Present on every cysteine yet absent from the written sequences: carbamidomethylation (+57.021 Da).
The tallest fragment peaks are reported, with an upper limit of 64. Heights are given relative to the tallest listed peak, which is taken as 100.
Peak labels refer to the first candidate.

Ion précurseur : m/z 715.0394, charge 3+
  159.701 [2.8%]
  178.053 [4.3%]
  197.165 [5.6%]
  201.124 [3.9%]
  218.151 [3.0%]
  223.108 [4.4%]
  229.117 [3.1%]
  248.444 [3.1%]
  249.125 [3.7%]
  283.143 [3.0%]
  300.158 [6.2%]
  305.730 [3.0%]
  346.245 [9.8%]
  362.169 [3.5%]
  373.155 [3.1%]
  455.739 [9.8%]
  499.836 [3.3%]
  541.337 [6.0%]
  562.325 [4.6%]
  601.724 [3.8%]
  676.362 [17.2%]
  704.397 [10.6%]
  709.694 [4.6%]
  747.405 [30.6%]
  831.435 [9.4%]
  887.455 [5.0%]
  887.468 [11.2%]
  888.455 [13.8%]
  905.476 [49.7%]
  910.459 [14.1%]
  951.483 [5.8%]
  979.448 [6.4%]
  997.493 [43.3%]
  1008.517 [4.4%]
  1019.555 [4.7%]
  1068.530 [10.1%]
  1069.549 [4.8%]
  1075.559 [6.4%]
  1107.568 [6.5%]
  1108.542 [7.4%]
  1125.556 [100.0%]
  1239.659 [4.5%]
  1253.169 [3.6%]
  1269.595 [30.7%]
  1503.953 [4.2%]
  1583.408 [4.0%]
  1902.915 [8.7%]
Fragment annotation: y2 at 218.15, y3 at 346.25, y5 at 562.33, y6 at 676.36, y7 at 747.41, y8 at 910.46, y8^2 at 455.74, y9 at 997.49, y10 at 1068.53, y11 at 1125.56, y18^2 at 951.48, b5 at 541.34, b6 at 704.40, b8 at 905.48, b10 at 1075.56, y2-17 at 201.12, y11-17 at 1108.54, b8-18 at 887.47, b8-17 at 888.46, internal VE at 229.12, internal VEA at 300.16
Plausible peptides:
- KIVEAYNSIGASYANTDKAK (0.98)
PTMs: none
Molecular formula: C94H151N25O32
Calculated monoisotopic mass: 2142.0957 Da
Precursor error: +0.3 ppm
Intensity explained: 72%
Backbone bonds with an ion: 13 of 19
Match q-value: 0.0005
From protein: Tetratricopeptide repeat-containing protein (SAMN05444388_1117, A0A1M5T6F1)
Position in protein: 511-530
Protein's organism: Flavobacterium johnsoniae
Precursor neutral mass: 2142.096 Da

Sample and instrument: Sample: Flavobacterium johnsoniae. The sample: strain: CJ1827 (streptomycin-resistant derivative of ATCC 17061); material: cell lysate; medium: Casitone Yeast Extract (CYE); extract: anti-GFP co-immunoprecipitation after DSSO cross-linking. Protease: trypsin. The measurements were made on Q Exactive Plus. The software merged each recognised isotope cluster into one peak at charge 1.